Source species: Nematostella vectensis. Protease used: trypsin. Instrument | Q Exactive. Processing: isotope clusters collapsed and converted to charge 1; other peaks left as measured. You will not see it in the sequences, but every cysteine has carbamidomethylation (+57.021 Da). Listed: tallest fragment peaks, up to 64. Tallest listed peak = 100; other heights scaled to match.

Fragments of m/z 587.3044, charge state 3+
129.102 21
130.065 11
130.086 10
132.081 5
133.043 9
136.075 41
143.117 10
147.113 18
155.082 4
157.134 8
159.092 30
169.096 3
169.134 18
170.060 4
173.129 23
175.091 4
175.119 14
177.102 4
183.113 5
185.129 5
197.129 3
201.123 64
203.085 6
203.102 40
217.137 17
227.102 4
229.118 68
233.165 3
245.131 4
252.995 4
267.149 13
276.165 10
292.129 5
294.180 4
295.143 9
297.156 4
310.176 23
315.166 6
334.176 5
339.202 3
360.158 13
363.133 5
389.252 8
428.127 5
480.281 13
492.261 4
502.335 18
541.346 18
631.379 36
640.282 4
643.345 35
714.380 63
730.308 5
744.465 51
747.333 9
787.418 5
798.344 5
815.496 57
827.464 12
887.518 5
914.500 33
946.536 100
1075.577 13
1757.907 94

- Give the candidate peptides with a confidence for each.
  LMNDTTAVSLAYGIYK
Certainty: very strong
Could also be: none

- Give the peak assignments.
  129.102 (y1-H2O) | 130.086 (y1-NH3) | 136.075 (imm(Y)) | 147.113 (y1) | 217.137 (a2) | 245.131 (b2) | 292.129 (internal AYG) | 310.176 (y2) | 334.176 (internal YGI) | 480.281 (y4) | 643.345 (y5) | 714.380 (y6) | 730.308 (b7-NH3) | 747.333 (b7) | 827.464 (y7) | 914.500 (y8)

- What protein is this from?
  Uncharacterized protein (NEMVEDRAFT_v1g233881, A7RFJ9), residues 170 to 185.

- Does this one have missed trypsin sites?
  It has none.

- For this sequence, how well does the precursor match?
  The expected m/z is 587.3027, making the error +2.9 ppm.

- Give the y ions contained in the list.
  y1, y2, y4, y5, y6, y7 and y8.